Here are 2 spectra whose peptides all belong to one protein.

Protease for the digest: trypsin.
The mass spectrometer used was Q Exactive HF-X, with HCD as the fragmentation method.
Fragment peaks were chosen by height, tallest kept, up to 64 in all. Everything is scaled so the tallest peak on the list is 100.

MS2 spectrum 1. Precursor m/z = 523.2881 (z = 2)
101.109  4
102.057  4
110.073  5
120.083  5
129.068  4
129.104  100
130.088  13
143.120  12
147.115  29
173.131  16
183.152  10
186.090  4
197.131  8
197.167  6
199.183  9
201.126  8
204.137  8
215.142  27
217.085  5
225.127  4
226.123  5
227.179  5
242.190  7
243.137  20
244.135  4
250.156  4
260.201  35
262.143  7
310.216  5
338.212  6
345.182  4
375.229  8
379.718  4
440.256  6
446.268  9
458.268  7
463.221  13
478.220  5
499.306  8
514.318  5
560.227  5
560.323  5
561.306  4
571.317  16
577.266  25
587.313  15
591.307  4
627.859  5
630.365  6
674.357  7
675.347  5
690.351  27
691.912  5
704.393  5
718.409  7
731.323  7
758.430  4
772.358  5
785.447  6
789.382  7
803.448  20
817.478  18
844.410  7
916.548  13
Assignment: ELILNGSDGK
Certainty: 99%
Other contenders: none
Labelled peaks: 101.11 = imm. K, 102.06 = a1, 129.10 = y1-18, 130.09 = y1-17, 147.12 = y1, 204.14 = y2, 215.14 = a2, 225.13 = b2-18, 243.14 = b2, 338.21 = b3-18, 463.22 = y5, 577.27 = y6, 690.35 = y7

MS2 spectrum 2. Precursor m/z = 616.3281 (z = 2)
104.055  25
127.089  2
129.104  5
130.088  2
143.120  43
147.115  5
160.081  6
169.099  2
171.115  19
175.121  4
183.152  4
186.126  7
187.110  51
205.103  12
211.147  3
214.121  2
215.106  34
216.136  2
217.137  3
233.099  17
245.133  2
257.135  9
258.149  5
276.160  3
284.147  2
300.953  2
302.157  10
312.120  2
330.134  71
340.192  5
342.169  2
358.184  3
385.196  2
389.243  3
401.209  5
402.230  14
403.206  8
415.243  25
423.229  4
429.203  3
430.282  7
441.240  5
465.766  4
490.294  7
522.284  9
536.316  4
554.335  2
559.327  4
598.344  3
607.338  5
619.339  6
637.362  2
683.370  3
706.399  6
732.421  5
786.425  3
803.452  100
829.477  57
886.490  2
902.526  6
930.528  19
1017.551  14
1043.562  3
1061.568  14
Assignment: DVDVPFEGVVR
Certainty: 99%
Other contenders: none
Labelled peaks: 175.12 = y1, 187.11 = a2, 215.11 = b2, 217.14 = internal PF-28, 245.13 = internal PF, 312.12 = b3-18, 330.13 = b3, 401.21 = a4, 402.23 = y7(2+), 429.20 = b4, 430.28 = y4, 559.33 = y5, 706.40 = y6, 786.43 = y7-17, 803.45 = y7, 902.53 = y8, 1017.55 = y9
Likely interfering peptide: GIMTPLETIEK, 2+, precursor 616.34. Ions: 147.12 = y1, 171.12 = b2, 276.16 = y2, 302.16 = b3, 389.24 = y3, 403.21 = b4, 490.29 = y4, 619.34 = y5, 732.42 = y6, 829.48 = y7, 930.53 = y8, 1061.57 = y9

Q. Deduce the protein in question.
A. UvrABC system protein A (uvrA, A0A2R7ZYT8, Carnobacterium divergens).

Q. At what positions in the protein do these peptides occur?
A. ELILNGSDGK (345-354), DVDVPFEGVVR (369-379).

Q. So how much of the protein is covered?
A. A total of 21 of 947 residues (2%).